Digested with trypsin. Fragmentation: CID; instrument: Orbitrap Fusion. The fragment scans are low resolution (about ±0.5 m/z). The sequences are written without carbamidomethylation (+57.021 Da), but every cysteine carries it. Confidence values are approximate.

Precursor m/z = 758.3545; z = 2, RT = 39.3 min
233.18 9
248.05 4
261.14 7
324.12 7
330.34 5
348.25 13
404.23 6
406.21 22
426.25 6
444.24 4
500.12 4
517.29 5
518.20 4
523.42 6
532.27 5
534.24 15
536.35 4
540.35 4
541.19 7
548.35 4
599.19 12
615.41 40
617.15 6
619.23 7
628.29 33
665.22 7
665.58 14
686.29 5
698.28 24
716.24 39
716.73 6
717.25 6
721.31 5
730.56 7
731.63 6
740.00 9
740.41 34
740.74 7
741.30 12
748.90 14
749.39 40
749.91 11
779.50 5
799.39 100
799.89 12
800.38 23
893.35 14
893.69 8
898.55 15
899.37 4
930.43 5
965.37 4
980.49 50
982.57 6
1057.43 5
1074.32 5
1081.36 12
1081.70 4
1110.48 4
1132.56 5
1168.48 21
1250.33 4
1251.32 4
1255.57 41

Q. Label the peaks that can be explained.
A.
248.05  y(2)
406.21  y(4)
534.24  y(5)
665.22  y(6)
893.35  y(8)
980.49  y(9)
1081.36  y(10)
541.19  y(10)^2
1168.48  y(11)
1255.57  y(12)
628.29  y(12)^2
261.14  b(2)
348.25  b(3)
536.35  b(5)
1110.48  b(10)
517.29  y(5)-NH3
965.37  b(9)-NH3
233.18  a(2)
749.39  p-H2O^2

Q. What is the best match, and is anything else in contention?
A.
- FLSSTSNNMQGTTK	99%